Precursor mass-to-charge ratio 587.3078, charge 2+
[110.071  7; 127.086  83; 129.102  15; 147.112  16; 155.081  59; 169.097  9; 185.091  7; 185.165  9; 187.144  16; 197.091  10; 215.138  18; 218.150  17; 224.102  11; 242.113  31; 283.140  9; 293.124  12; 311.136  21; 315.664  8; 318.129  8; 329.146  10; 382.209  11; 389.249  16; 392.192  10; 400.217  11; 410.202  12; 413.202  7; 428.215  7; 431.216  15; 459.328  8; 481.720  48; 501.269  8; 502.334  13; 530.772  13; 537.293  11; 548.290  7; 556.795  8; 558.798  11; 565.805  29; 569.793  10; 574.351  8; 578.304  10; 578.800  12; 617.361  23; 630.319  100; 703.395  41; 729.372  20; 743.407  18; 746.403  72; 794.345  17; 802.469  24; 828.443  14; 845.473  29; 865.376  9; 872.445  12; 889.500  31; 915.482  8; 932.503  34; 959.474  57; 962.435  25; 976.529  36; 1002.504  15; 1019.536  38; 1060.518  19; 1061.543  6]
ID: ITSEIPQTER, 0.99
Elemental formula: C49H84N14O19 | Mass error: -2.3 ppm | Organism: Homo sapiens | Neutral mass: 1172.601 Da | Order not shown by the fragments: P6-R10
Labelled peaks: 630.319 [y5+], 315.664 [y5++], 743.407 [y6+], 872.445 [y7+], 959.474 [y8+], 1060.518 [y9+], 530.772 [y9++], 215.138 [b2+], 431.216 [b4+], 428.215 [y7-NH3++], 413.202 [b4-H2O+], 187.144 [a2+], 578.304 [p-H2O++], 578.800 [p-NH3++], 318.129 [internal-TSE]

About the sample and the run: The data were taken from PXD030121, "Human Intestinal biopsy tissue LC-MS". The analysed material came from Homo sapiens. Sample conditions: material: colon biopsy tissue; clinical group: severe ulcerative colitis; treatment: none (no infliximab history). Proteins were digested with trypsin. The mass spectrometer used was Orbitrap Exploris 480, with HCD as the fragmentation method.